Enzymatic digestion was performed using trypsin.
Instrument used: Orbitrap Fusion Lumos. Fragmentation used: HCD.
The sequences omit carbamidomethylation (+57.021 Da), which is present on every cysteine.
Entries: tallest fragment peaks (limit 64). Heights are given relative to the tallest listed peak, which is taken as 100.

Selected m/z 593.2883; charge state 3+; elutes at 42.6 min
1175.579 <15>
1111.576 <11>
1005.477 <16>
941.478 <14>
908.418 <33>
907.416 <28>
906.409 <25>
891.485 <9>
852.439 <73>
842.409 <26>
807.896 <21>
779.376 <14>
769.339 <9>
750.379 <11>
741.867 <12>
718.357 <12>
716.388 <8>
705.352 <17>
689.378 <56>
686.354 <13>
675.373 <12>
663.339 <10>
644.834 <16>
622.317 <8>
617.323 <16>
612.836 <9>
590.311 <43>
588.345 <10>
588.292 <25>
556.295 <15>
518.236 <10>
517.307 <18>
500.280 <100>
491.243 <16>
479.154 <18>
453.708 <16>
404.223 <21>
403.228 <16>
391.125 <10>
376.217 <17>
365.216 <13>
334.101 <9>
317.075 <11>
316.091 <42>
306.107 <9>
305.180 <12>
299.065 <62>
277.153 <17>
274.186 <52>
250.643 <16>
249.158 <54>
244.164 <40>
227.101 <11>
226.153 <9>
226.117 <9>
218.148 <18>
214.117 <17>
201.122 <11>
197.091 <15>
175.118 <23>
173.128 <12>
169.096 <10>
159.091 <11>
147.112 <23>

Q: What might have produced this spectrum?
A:
#1 VNEM(+15.99)LGLVHM(+15.99)QEFAK [confident]

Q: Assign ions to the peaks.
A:
mz,ion
907.416,y7 13C
842.409,y7-CH4SO
588.292,y10²⁺
906.409,y7
147.112,y1
218.148,y2
705.352,y6-CH4SO
214.117,b2
644.834,y11²⁺
1005.477,y8
453.708,y7²⁺
197.091,b2-NH3
556.295,y10-CH4SO²⁺
1175.579,y10
941.478,y8-CH4SO
365.216,y3
686.354,y12-CH4SO²⁺
718.357,y12²⁺
201.122,y2-NH3
1111.576,y10-CH4SO
612.836,y11-CH4SO²⁺
622.317,y5